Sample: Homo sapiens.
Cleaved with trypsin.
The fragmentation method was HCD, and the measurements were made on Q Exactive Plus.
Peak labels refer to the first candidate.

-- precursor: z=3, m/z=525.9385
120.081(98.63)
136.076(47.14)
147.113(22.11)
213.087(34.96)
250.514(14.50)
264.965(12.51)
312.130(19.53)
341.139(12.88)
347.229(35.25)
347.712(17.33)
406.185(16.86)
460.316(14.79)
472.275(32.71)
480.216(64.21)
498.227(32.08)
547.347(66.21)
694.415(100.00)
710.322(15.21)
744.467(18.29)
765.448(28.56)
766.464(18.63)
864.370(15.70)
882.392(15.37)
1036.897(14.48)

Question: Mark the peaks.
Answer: imm(F) = 120.08, y1 = 147.11, internal PD = 213.09, b3 = 312.13, y3 = 347.23, y6(2+) = 347.71, b8(2+) = 406.19, y4 = 460.32, b5-H2O = 480.22, b5 = 498.23, y5 = 547.35, y6 = 694.42, b7 = 710.32, y7 = 765.45, b9-H2O = 864.37, b9 = 882.39

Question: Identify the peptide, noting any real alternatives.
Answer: SSHSVPDTAFSLSLK
Confidence: firm

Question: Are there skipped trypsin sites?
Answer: There are none.

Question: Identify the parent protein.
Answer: Isoform 4 of POZ-, AT hook-, and zinc finger-containing protein 1 (PATZ1, Q9HBE1-4), residues 477 to 491.